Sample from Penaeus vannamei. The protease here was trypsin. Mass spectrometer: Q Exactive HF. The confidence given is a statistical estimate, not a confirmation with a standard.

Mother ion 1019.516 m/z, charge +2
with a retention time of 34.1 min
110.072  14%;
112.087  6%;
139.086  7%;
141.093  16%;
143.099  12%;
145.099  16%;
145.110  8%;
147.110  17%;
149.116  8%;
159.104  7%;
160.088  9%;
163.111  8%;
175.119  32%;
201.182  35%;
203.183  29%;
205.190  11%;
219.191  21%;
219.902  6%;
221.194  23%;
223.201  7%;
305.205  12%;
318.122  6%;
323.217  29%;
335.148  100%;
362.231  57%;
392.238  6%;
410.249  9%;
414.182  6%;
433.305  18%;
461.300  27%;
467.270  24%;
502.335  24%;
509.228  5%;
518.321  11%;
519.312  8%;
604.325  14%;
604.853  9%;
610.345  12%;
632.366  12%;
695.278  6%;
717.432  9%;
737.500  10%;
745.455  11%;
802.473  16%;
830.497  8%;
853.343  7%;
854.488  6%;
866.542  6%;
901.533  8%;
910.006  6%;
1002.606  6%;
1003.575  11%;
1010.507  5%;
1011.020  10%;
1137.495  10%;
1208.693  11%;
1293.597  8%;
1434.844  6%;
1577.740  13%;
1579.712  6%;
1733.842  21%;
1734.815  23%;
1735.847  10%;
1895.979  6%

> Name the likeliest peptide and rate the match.
(+304.21)-GVGGGLGVGGGLGTGTSDC(+57.02)R - 0.99

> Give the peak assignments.
y2 = 335.15; b1 = 362.23; y1 = 175.12; b2 = 461.30; a2 = 433.31; b7 = 802.47; y18 = 1577.74; b5 = 632.37; b6 = 745.46; b3 = 518.32; y12 = 1137.50; precursor-17(2+) = 1011.02; y14 = 1293.60; b8 = 901.53; y8 = 853.34; y2-17 = 318.12; imm. R-17 = 112.09; y6 = 695.28; precursor-18(2+) = 1010.51

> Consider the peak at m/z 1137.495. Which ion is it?
The identity of the m/z 1137.495 peak is y12: the last 12 residues (GGGLGTGTSDCR), charge 1+.

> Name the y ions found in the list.
y1, y2, y6, y8, y12, y14 and y18.

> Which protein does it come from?
Putative antimicrobial peptide (Q8WRP0), residues 68 to 87 (shared; other genes: 6).

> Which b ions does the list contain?
b1, b2, b3, b5, b6, b7 and b8.